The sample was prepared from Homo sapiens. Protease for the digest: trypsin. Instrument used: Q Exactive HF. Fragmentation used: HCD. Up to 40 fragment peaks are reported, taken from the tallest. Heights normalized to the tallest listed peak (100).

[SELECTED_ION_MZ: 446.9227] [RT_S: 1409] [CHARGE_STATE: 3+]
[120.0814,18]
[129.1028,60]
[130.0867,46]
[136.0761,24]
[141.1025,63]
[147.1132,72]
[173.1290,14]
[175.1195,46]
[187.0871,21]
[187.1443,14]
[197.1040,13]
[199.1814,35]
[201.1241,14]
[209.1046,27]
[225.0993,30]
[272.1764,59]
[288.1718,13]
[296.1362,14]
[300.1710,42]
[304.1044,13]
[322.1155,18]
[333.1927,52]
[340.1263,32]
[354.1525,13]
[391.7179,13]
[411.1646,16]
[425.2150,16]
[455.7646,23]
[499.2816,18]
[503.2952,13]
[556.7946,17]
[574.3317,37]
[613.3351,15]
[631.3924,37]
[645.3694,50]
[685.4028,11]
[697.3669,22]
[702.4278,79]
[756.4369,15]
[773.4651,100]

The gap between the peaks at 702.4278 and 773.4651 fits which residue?
With a residue mass of 71.0371, alanine (A) matches the gap of 71.0373.

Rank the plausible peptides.
1. ILDSHAATLNRK | 0.99

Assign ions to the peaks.
147.1132: y1
631.3924: y5
702.4278: y6
773.4651: y7
455.7646: y8++
499.2816: y9++
333.1927: y9+++
556.7946: y10++
613.3351: y11++
129.1028: y1-H2O
130.0867: y1-NH3
685.4028: y6-NH3
756.4369: y7-NH3
199.1814: a2
296.1362: internal SHA
322.1155: internal DSH-H2O
340.1263: internal DSH
411.1646: internal DSHA